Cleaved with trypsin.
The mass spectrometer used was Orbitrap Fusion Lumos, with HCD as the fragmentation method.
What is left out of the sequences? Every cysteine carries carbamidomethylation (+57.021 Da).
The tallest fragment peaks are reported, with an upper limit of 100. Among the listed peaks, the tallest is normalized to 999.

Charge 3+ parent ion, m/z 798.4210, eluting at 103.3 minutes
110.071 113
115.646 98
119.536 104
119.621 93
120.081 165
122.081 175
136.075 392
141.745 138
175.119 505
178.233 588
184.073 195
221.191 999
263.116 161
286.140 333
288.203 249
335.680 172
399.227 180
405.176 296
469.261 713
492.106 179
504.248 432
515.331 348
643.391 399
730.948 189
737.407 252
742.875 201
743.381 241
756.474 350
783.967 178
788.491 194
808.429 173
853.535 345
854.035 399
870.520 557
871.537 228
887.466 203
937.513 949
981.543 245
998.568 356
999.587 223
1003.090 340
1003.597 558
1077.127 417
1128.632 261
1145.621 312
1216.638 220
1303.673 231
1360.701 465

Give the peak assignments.
175.119	y(1)+
288.203	y(2)+
515.331	y(4)+
643.391	y(5)+
756.474	y(6)+
870.520	y(7)+
998.568	y(8)+
1145.621	y(9)+
1216.638	y(10)+
1303.673	y(11)+
1360.701	y(12)+
737.407	y(13)++
981.543	y(8)-NH3+
405.176	b(4)-H2O+
504.248	b(5)-H2O+
286.140	internal-LGD
399.227	internal-LGDI
136.075	Y immonium

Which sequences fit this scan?
ATYSVLGDILGSAM(ox)QNLQNLLR
ID confidence: 99%

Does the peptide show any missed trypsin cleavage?
None were missed.

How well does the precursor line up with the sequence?
Theoretical m/z 798.4213; mass error -0.4 ppm.